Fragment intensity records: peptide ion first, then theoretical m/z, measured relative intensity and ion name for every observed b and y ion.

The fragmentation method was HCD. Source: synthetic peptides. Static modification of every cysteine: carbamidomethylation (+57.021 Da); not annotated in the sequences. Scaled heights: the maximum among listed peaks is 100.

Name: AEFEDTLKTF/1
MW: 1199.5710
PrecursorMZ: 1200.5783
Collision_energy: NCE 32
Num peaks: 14
201.087 43 b2
267.134 12 y2
348.155 43 b3
395.229 86 y3
477.198 43 b4
508.313 26 y4
592.225 40 b5
609.361 20 y5
693.273 100 b6
724.388 13 y6
806.357 29 b7
934.452 8 b8
1000.499 11 y8
1035.499 78 b9

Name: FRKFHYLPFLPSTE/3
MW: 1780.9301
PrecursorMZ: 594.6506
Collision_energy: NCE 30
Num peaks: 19
148.060 38 y1
249.108 38 y2
336.140 4 y3
358.703 4 b5^2
433.193 35 y4
440.235 6 b6^2
496.777 37 b7^2
545.303 17 b8^2
579.340 1 b4
618.837 65 b9^2
675.380 100 b10^2
716.399 3 b5
723.906 5 b11^2
767.422 8 b12^2
817.946 3 b13^2
879.462 3 b6
992.547 13 b7
1236.668 2 b9
1349.752 4 b10

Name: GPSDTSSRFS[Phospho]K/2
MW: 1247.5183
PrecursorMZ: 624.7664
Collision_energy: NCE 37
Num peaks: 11
147.113 7 y1
155.081 100 b2
242.114 46 b3
314.111 2 y2
357.140 34 b4
458.188 9 b5
704.313 4 y5
788.353 11 b8
791.345 10 y6
935.422 7 b9
1094.451 12 y9

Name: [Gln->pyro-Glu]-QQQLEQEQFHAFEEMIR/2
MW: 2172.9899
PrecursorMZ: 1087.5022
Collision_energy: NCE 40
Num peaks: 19
175.119 20 y1
240.098 50 b2
288.203 4 y2
368.156 100 b3
419.243 11 y3
481.241 15 b4
516.750 2 y8^2
548.286 13 y4
610.283 6 b5
677.329 6 y5
824.397 12 y6
867.384 2 b7
895.434 19 y7
1032.493 15 y8
1179.562 8 y9
1307.620 5 y10
1436.663 5 y11
1564.721 3 y12
1693.764 3 y13

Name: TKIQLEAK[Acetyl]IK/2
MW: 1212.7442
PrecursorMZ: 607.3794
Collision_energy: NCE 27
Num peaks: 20
147.113 9 y1
230.150 62 b2
260.197 6 y2
343.234 31 b3
430.302 6 y3
436.266 2 y7^2
471.293 7 b4
477.785 3 b8^2
492.808 5 y8^2
501.340 15 y4
556.856 18 y9^2
584.377 8 b5
630.382 25 y5
713.419 4 b6
743.466 34 y6
784.456 2 b7
871.525 60 y7
954.562 9 b8
984.609 100 y8
1067.646 10 b9

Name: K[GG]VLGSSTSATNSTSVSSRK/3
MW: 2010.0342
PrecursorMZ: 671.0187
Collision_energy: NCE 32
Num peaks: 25
147.113 8 y1
342.214 33 b2
382.717 11 y7^2
390.246 7 y3
455.298 31 b3
477.278 25 y4
533.778 13 y10^2
576.346 16 y5
612.813 7 y12^2
663.378 55 y6
706.852 8 y14^2
750.368 11 y15^2
764.426 44 y7
778.879 48 y16^2
787.431 10 b7
835.421 100 y17^2
851.458 51 y8
874.463 13 b8
884.955 11 y18^2
945.500 15 b9
965.501 44 y9
1046.548 7 b10
1066.549 36 y10
1137.586 16 y11
1224.618 14 y12

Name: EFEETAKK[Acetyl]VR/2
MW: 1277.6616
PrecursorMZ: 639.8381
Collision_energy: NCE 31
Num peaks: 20
175.119 23 y1
274.187 20 y2
277.118 36 b2
322.216 4 y5^2
372.740 21 y6^2
406.161 18 b3
437.261 27 y7^2
444.293 46 y3
501.783 51 y8^2
535.203 6 b4
572.388 57 y4
575.317 49 y9^2
636.251 3 b5
643.425 80 y5
744.473 100 y6
873.515 74 y7
1002.558 74 y8
1005.489 4 b8
1104.557 3 b9
1149.626 3 y9

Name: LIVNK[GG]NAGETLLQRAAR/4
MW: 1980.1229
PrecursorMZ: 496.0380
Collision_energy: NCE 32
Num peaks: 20
175.119 6 y1
227.175 24 b2
301.180 1 y5^2
317.193 2 y3
326.244 2 b3
357.722 5 y6^2
414.264 5 y7^2
464.788 27 y8^2
514.622 13 y13^3
529.309 15 y9^2
552.636 15 y14^3
557.820 100 y10^2
585.659 14 y15^3
593.339 57 y11^2
623.354 2 y16^3
650.360 78 y12^2
682.425 2 b5
771.429 27 y13^2
828.450 21 y14^2
877.985 2 y15^2

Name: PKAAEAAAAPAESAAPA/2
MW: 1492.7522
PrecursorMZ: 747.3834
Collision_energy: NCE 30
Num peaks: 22
187.108 100 y2
226.155 1 b2
258.145 10 y3
368.229 2 b4
439.740 1 b10^2
475.259 1 b11^2
497.272 2 b5
539.780 3 b12^2
568.309 5 b6
583.296 9 b13^2
618.815 7 b14^2
639.346 9 b7
654.333 2 b15^2
710.383 14 b8
713.346 3 y8
781.420 26 b9
878.473 1 b10
949.510 2 b11
1078.553 2 b12
1165.585 2 b13
1236.622 6 b14
1307.659 26 b15

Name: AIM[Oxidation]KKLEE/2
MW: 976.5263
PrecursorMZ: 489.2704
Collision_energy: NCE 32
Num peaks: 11
148.060 37 y1
185.128 57 b2
332.164 21 b3
397.210 90 y6^2
415.744 14 b7^2
453.752 54 y7^2
518.282 35 y4
646.377 92 y5
701.438 14 b6
793.412 100 y6
830.480 11 b7

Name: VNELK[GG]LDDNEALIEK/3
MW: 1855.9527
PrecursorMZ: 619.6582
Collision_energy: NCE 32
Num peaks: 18
147.113 79 y1
214.119 63 b2
276.155 64 y2
343.161 57 b3
389.239 100 y3
456.245 10 b4
502.324 56 y4
573.361 83 y5
698.383 18 b5
701.365 58 y11^2
702.403 47 y6
757.907 28 y12^2
816.446 38 y7
822.428 17 y13^2
879.449 21 y14^2
931.473 40 y8
1046.500 90 y9
1159.584 76 y10

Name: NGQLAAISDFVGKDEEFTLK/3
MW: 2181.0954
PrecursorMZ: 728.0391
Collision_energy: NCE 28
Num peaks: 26
147.113 15 y1
172.072 21 b2
260.197 9 y2
300.130 91 b3
361.245 7 y3
413.214 21 b4
484.251 6 b5
508.313 12 y4
533.774 7 y9^2
583.309 2 y10^2
637.356 4 y5
656.843 11 y11^2
714.356 11 y12^2
757.872 31 y13^2
766.398 8 y6
814.414 36 y14^2
849.933 61 y15^2
881.425 12 y7
885.451 100 y16^2
941.993 54 y17^2
1009.520 7 y8
1018.502 11 b19^2
1066.542 32 y9
1165.610 8 y10
1312.678 4 y11
1514.737 4 y13